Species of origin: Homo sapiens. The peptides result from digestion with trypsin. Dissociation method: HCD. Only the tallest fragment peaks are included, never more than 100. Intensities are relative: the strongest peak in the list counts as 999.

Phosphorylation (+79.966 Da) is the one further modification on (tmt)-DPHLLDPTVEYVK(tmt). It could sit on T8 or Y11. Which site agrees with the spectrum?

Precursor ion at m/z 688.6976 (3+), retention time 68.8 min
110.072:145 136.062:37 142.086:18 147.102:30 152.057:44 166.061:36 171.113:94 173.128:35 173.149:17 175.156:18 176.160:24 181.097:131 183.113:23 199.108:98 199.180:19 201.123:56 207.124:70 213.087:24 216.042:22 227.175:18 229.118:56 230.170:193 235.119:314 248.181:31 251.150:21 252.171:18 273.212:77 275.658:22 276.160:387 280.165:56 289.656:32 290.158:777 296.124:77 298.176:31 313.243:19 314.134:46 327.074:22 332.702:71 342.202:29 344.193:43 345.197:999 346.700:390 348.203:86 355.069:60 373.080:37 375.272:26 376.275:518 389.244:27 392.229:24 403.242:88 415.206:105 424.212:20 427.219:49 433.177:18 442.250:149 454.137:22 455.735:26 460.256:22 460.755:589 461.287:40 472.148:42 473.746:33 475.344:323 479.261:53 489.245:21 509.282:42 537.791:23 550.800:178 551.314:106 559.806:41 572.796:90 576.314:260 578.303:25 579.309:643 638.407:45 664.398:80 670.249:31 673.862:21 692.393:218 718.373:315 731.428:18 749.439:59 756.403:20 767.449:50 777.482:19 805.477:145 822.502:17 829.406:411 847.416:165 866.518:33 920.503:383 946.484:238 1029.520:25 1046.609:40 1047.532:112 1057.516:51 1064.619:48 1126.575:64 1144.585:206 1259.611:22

The evidence from y3 at 718.373, y4 at 847.416 and y5 at 946.484 fits Y11 and not T8. (tmt)-DPHLLDPTVEY(ph)VK(tmt), modified at Y11.

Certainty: secure
Fragment ions: immonium H (110.072), int. PT-CO (171.113), int. TV-CO (173.128), int. PT-H2O (181.097), int. TV-H2O (183.113), int. PT (199.108), int. LL-CO (199.180), int. TV (201.123), int. PH-CO (207.124), int. DP (213.087), immonium Y(ph) (216.042), int. LL (227.175), int. LD (229.118), cleaved tag (230.170), int. PH (235.119), int. HL (251.150), int. PTV-H2O (280.165), b3++ (290.158), int. DPT-H2O (296.124), int. PTV (298.176), int. DPT (314.134), int. LLD (342.202), b1 (345.197), b4++ (346.700), int. PHL (348.203), int. EY(ph)-H2O (355.069), int. EY(ph) (373.080), y1 (376.275), b5++ (403.242), y4-H2O++ (415.206), y4++ (424.212), int. LDPT (427.219), b2 (442.250), int. VEY(ph)-H2O (454.137), b6++ (460.755), int. PHLL (461.287), int. VEY(ph) (472.148), y5++ (473.746), y2 (475.344), int. HLLD (479.261), b7++ (509.282), b8-H2O++ (550.800), a3 (551.314), b8++ (559.806), y7++ (572.796), int. PHLLD (576.314), b3 (579.309), a4 (664.398), int. PTVEY(ph) (670.249), b10++ (673.862), b4 (692.393), y3 (718.373), a5 (777.482), b5 (805.477), y4-H2O (829.406), y4 (847.416), b6 (920.503), y5 (946.484), y6-H2O (1029.520), y6 (1047.532), y7-H2O (1126.575), y7 (1144.585), y8 (1259.611)